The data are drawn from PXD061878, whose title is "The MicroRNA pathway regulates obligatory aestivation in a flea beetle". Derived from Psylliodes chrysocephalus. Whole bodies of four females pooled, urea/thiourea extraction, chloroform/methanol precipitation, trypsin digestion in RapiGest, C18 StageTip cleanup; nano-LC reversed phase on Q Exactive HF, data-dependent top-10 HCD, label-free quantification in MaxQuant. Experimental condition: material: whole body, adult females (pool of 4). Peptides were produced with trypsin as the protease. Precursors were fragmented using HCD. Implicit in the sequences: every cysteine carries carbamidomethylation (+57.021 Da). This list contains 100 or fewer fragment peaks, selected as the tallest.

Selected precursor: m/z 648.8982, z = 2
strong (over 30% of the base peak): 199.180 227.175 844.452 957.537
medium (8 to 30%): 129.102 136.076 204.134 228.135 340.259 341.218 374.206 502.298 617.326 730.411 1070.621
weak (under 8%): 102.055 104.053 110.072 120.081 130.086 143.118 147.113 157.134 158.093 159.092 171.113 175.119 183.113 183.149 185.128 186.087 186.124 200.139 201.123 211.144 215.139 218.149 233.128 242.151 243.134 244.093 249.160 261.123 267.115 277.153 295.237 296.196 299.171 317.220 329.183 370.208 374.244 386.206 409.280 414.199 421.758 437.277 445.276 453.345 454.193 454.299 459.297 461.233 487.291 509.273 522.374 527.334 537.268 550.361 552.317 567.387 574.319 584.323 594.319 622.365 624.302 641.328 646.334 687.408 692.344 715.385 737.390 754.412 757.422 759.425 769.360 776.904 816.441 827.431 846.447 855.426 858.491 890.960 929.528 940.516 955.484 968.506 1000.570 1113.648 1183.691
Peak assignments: 227.18 (b2) | 199.18 (a2) | 957.54 (y10) | 844.45 (y9) | 340.26 (b3) | 617.33 (y7) | 502.30 (y6) | 1070.62 (y11) | 341.22 (int. ILN) | 730.41 (y8) | 228.14 (int. LN) | 129.10 (y1-H2O) | 204.13 (y2) | 374.24 (y4) | 147.11 (y1) | 200.14 (int. LN-CO) | 186.09 (int. GAG) | 299.17 (int. GAGL) | 827.43 (y9-NH3) | 317.22 (y3) | 130.09 (y1-NH3) | 940.52 (y10-NH3) | 454.30 (int. LILN) | 445.28 (y5) | 550.36 (b5-NH3) | 186.12 (y2-H2O) | 453.35 (b4) | 244.09 (int. DGA) | 171.11 (int. GL) | 143.12 (int. GL-CO) | 567.39 (b5) | 242.15 (int. AGL)
Best candidate: LLILNLDGAGLGK [99%]
Error: +0.4 ppm | Matched intensity: 71% | Precursor neutral mass: 1295.782 Da